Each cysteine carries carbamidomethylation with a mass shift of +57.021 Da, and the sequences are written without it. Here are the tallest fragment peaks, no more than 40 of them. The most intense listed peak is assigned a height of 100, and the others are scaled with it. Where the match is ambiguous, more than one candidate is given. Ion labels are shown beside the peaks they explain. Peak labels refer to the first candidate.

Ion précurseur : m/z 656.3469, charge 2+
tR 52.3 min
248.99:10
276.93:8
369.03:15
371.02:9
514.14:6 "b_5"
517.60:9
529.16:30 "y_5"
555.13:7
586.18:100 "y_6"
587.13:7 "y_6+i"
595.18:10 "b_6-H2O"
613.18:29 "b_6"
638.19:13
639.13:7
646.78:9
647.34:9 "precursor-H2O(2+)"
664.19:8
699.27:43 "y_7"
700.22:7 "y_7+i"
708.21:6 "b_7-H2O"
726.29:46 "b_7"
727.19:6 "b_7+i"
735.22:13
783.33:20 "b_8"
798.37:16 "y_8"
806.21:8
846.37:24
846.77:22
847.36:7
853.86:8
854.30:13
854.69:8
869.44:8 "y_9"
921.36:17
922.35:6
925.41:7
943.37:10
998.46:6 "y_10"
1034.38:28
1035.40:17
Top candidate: EAIEAVIGPEAGR
Est. probability: 0.99
Other possibilities: none in contention
PTMs: none | Chemical formula: C56H94N16O20 | Monoisotopic mass: 1310.6830 Da | Error: -2.9 ppm | Intensity explained: 55% | Backbone bonds with an ion: 6 of 12 | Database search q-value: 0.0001 | Observed mass: 1310.679 Da

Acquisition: Sample source (organism): Rhizobium cf. leguminosarum. The study examines how Rhizobium leguminosarum metabolises sulfoquinovose by comparing whole-cell proteomes of cultures grown with and without sulfoquinovose. Five biological replicates per growth condition were analysed by label-free quantification. Recorded for this sample: material: whole cell lysate; treatment: sulfoquinovose. The protease here was trypsin. Instrument: LTQ Orbitrap Elite (fragmentation by CID). Fragment tolerance: 0.5 m/z.